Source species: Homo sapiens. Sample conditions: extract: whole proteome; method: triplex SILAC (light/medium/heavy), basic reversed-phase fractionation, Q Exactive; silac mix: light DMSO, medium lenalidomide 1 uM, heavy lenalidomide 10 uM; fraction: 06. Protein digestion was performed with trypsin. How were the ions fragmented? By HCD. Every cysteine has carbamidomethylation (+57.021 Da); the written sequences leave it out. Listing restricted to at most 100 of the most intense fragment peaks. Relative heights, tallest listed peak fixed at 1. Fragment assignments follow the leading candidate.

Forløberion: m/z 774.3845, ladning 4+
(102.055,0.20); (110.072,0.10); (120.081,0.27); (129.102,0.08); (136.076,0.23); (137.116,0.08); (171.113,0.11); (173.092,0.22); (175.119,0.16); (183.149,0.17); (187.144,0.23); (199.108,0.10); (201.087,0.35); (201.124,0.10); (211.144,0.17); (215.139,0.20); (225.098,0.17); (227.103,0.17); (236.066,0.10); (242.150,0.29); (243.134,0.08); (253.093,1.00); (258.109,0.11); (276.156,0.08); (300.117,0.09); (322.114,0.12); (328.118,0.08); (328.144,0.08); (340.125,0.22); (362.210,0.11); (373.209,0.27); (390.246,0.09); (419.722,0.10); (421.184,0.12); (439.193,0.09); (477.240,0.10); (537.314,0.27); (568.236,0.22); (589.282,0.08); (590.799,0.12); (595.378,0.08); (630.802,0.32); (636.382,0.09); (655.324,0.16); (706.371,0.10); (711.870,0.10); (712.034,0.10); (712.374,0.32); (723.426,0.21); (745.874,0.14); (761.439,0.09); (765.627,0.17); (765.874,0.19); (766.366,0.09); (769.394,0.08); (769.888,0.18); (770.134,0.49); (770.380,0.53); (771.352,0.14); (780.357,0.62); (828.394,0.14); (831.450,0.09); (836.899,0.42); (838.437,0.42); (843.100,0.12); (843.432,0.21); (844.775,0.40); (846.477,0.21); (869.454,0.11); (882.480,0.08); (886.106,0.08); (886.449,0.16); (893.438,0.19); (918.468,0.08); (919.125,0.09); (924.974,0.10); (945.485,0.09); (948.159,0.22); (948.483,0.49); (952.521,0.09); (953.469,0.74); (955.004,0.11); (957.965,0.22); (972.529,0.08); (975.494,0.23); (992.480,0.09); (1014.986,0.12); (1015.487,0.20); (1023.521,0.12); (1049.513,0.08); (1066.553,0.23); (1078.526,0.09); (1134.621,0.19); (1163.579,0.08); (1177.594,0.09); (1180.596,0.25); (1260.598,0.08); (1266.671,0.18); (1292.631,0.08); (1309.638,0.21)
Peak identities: [(253.09, "b2"), (953.47, "y8"), (780.36, "b14^2"), (836.90, "b15^2"), (838.44, "y7"), (630.80, "b11^2"), (537.31, "y4"), (120.08, "immonium F"), (1180.60, "y10"), (1066.55, "y9"), (340.13, "b3"), (568.24, "b5"), (957.97, "b17^2"), (1309.64, "y11"), (843.43, "y22^3 13C"), (102.06, "immonium E"), (215.14, "int LE-CO"), (1015.49, "b18^2 13C"), (893.44, "b16^2"), (211.14, "int PL"), (183.15, "int PL-CO"), (225.10, "a2"), (227.10, "int EP"), (175.12, "y1"), (655.32, "y11^2"), (828.39, "b15-NH3^2"), (771.35, "b14-H2O^2"), (322.11, "b3-H2O"), (590.80, "y10^2"), (421.18, "b4-H2O"), (843.10, "y22^3"), (1014.99, "b18^2"), (362.21, "y6^2"), (419.72, "y7^2"), (711.87, "y12^2"), (110.07, "immonium H"), (199.11, "int EP-CO"), (477.24, "y8^2"), (636.38, "y5"), (390.25, "y3"), (300.12, "int PSD"), (439.19, "b4"), (1163.58, "y10-NH3"), (243.13, "int LE"), (1260.60, "b11"), (886.11, "y23^3")]
Assignment: DHSVEPLRDPNPSDLLENLDDSVFSKR
Assignment confidence: 99%
PTMs: none
Precursor error: +2.8 ppm
Bond coverage: 17 of 26
Species: Homo sapiens
Order not fixed by the main ion series: D1-H2, P6-N11, P12-D14, S25-K26